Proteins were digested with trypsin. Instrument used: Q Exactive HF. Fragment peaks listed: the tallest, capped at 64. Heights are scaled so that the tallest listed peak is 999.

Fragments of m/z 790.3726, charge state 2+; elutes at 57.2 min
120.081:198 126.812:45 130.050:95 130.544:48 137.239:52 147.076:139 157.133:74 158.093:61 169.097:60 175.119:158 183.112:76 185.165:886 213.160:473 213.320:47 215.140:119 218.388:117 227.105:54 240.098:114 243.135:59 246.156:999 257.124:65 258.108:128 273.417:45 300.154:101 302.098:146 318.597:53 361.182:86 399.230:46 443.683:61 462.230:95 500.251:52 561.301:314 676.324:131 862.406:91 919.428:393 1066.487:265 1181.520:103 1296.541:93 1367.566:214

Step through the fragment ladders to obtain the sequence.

The 2+ precursor ion, m/z 790.3726, has neutral mass 1578.731 Da.

y series, reading in from the C-terminus, initial value water plus a proton (19.018):
y1 175.119: +156.101 = R
y2 246.156: +71.037 = A
y3 361.182: +115.026 = D
y4 462.230: +101.048 = T
y5 561.301: +99.071 = V
y6 676.324: +115.023 = D
y7 862.406: +186.082 = W
y8 919.428: +57.022 = G
y9 1066.487: +147.059 = F
y10 1181.520: +115.033 = D
y11 1296.541: +115.021 = D
y12 1367.566: +71.025 = A
Remaining mass between the last y ion and MH+: 212.17 = a gap that fits L/I + V (order open)

b series, reading in from the N-terminus, initial value a proton (1.007):
b2 213.160: +212.153 = a gap that fits L/I + V (order open)
b? 399.230: +186.070 = a gap that fits W, or A + D, or E + G (order open)

That gives [gap 212.153]ADDFGWDVTDAR; these steps do not settle the rest.

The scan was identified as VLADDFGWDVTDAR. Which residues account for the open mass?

- VL: calculated 212.152, observed 212.153
Calculated mass 1578.731 Da; observed 1578.731 Da.

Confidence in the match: 99%
Matched peaks: 246.156 -> y2, 185.165 -> a2, 213.160 -> b2, 919.428 -> y8, 561.301 -> y5, 1066.487 -> y9, 1367.566 -> y12, 120.081 -> imm. F, 175.119 -> y1, 302.098 -> internal ADD, 676.324 -> y6, 1181.520 -> y10, 300.154 -> internal LAD, 462.230 -> y4, 1296.541 -> y11, 862.406 -> y7, 361.182 -> y3, 158.093 -> y1-NH3, 399.230 -> b4